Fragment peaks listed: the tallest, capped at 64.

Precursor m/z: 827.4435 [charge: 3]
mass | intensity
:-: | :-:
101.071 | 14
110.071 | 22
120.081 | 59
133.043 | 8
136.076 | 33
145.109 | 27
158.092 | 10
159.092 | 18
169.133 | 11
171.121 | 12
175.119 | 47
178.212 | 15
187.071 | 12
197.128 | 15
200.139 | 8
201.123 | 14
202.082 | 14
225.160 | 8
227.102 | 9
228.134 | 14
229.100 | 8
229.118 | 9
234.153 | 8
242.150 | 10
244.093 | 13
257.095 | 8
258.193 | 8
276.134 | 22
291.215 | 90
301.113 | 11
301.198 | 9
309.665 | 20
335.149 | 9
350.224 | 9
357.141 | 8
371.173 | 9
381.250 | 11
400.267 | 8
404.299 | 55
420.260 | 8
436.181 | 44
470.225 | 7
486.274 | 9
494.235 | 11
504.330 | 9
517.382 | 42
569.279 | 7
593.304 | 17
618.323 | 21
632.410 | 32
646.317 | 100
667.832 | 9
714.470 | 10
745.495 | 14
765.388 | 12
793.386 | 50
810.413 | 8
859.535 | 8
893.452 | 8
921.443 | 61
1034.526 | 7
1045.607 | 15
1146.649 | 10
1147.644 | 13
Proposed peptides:
1) (itraq4)-MC(cam)PIFQISNVTGENLDLLK(itraq4) (99%)
Mods: an iTRAQ 4-plex tag on the N-terminus, carbamidomethylation on C2 and an iTRAQ 4-plex tag on K19 | Intensity explained: 68% | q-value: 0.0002 | From protein: GTP-binding protein 1 (Gtpbp1, O08582) | Protein positions: 359-377 | Organism: Mus musculus | Neutral mass: 2479.309 Da
Fragment ions:
Q immonium 101.07
F immonium 120.08
C(cam) immonium 133.04
intact tag 145.11
int. GE 187.07
int. NL-CO 200.14
int. IS 201.12
int. SN 202.08
int. NL 228.13
int. LD 229.12
int. QI 242.15
int. EN 244.09
int. FQ 276.13
y1 291.22
int. GEN 301.11
int. C(cam)PI 371.17
y2 404.30
b2 436.18
int. PIFQ 486.27
y3 517.38
a4 618.32
y4 632.41
b4 646.32
y5 745.50
a5 765.39
b5 793.39
y6 859.54
a6 893.45
b6 921.44
b7 1034.53
y8 1045.61
y9 1146.65
y9 isotope 1147.64

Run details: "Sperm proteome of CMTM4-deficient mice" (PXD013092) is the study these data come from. The sample was taken from Mus musculus. Conditions of this sample: material: sperm; itraq mix: Cmtm4 knockout and wild type. Protease: trypsin. These spectra were measured on Q Exactive.